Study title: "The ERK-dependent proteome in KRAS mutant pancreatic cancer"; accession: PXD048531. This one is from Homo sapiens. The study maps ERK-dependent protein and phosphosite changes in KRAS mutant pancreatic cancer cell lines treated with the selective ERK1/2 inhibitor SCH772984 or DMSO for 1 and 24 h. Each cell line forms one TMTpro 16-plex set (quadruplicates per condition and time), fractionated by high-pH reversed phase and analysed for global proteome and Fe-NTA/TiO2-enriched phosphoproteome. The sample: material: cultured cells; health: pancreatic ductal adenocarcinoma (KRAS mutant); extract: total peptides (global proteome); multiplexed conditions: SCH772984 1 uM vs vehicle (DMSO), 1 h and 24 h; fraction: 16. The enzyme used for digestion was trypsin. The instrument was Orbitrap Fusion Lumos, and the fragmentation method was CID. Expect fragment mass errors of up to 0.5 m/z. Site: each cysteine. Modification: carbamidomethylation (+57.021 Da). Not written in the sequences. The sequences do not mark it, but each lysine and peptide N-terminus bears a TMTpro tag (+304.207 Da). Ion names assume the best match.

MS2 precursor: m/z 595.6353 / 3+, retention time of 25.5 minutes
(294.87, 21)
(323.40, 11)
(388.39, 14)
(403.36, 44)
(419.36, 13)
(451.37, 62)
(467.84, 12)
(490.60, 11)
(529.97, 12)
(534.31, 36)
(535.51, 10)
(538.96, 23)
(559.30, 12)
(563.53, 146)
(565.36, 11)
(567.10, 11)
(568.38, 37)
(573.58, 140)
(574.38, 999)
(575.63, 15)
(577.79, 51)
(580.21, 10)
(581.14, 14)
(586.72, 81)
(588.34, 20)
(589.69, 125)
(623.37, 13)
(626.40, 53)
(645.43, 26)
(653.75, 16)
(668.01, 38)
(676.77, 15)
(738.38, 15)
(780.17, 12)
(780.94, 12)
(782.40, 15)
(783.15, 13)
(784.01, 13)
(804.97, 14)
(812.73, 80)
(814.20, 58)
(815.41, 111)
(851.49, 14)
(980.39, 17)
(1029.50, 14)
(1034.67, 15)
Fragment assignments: y1 +K at 451.37 | y2 +H at 588.34 | y2^2+ at 294.87 | y3 +G at 645.43 | y4^2+ +C at 403.36 | y8^2+ at 626.40 | b2 +ND at 534.31 | b5 +M(ox)GL at 851.49 | b9^2+ at 668.01 | parent-18^3+ at 589.69
Interpretation: NDM(ox)GLECGHK (high)
Modified residues: oxidation on M3
Theoretical neutral mass: 1783.8842 Da
Mass error: -0.1 ppm
Matched intensity: 18%
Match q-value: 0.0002
Protein match: SH3 and PX domain-containing protein 2B (SH3PXD2B, A1X283)
Residues: 592-601
Species: Homo sapiens
Neutral mass: 1783.884 Da